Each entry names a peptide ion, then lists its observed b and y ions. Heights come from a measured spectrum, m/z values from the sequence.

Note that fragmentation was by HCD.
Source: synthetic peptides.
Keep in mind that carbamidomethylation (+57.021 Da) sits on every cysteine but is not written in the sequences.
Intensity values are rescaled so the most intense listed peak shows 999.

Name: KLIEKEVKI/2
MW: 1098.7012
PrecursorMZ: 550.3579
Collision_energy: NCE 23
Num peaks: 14
242.186 83 b2
260.197 118 y2
355.270 38 b3
359.265 174 y3
484.313 34 b4
484.811 999 b8 2+
486.310 62 y8 2+
612.408 36 b5
616.403 57 y5
741.451 175 b6
745.445 79 y6
840.519 183 b7
858.529 262 y7
971.614 245 y8

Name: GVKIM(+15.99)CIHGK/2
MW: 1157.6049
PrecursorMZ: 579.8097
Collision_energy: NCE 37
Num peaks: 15
147.113 145 y1
157.097 150 b2
204.134 781 y2
285.192 72 b3
341.193 999 y3
398.276 403 b4
437.717 48 y7 2+
454.277 172 y4
501.765 370 y8 2+
614.308 331 y5
705.342 80 b6
761.343 489 y6
818.426 47 b7
874.427 475 y7
1002.522 132 y8

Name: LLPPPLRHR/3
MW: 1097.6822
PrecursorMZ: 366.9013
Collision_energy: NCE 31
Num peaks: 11
175.119 290 y1
227.175 58 b2
291.185 5 y4 2+
312.178 42 y2
339.712 221 y5 2+
388.238 999 y6 2+
436.764 594 y7 2+
493.306 19 y8 2+
581.363 7 y4
678.416 165 y5
775.469 92 y6

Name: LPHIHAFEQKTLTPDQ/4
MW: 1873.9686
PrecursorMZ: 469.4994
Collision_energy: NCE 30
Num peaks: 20
147.076 999 y1
211.144 205 b2
262.103 65 y2
299.677 107 b5 2+
335.195 119 b6 2+
348.203 149 b3
359.156 132 y3
401.221 53 b10 3+
408.729 69 b7 2+
434.903 51 b11 3+
473.251 80 b8 2+
506.281 109 b13 3+
576.974 73 b15 3+
598.346 128 b5
601.327 62 b10 2+
651.851 171 b11 2+
669.383 98 b6
758.917 110 b13 2+
945.494 50 b8
1073.553 61 b9

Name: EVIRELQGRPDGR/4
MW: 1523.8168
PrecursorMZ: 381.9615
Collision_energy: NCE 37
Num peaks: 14
175.119 598 y1
222.614 158 y4 2+
232.140 999 y2
300.664 24 y5 2+
329.175 171 y6 2+
347.167 167 y3
393.204 213 y7 2+
395.215 182 y10 3+
432.909 197 y11 3+
444.220 395 y4
449.746 81 y8 2+
465.932 20 y12 3+
498.303 23 b4
514.268 107 y9 2+

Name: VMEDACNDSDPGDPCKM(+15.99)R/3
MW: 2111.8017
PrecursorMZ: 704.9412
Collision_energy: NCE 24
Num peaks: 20
175.119 13 y1
231.116 255 b2
354.170 61 y5 2+
360.159 63 b3
475.186 17 b4
488.721 461 y8 2+
546.223 35 b5
546.234 35 y9 2+
589.750 44 y10 2+
647.264 66 y11 2+
707.333 146 y5
784.300 247 y13 2+
819.819 172 y14 2+
877.332 370 y15 2+
935.323 14 b8
941.854 999 y16 2+
976.434 162 y8
1007.374 215 y17 2+
1137.382 80 b10
1178.493 21 y10

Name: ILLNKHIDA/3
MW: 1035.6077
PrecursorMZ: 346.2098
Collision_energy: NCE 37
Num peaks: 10
205.082 457 y2
227.175 339 b2
318.166 77 y3
349.185 76 y6 2+
405.727 57 y7 2+
455.225 999 y4
583.320 229 y5
697.363 312 y6
719.456 21 b6
810.447 96 y7

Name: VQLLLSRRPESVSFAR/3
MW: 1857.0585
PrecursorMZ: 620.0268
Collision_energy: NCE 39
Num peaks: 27
175.119 868 y1
228.134 999 b2
246.156 60 y2
341.218 324 b3
393.224 38 y3
446.730 18 y8 2+
454.302 35 b4
480.257 114 y4
483.814 108 b8 2+
524.780 131 y9 2+
579.325 91 y5
596.862 159 b10 2+
602.831 41 y10 2+
640.378 86 b11 2+
646.347 59 y11 2+
666.357 275 y6
689.912 33 b12 2+
702.889 78 y12 2+
733.428 242 b13 2+
759.431 97 y13 2+
806.962 161 b14 2+
810.520 25 b7
815.973 213 y14 2+
842.481 92 b15 2+
880.002 49 y15 2+
892.452 498 y8
1048.553 17 y9

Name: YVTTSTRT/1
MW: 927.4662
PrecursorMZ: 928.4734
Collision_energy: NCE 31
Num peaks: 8
263.139 518 b2
276.167 179 y2
364.187 300 b3
377.214 149 y3
464.246 243 y4
465.234 145 b4
565.294 212 y5
809.415 999 b7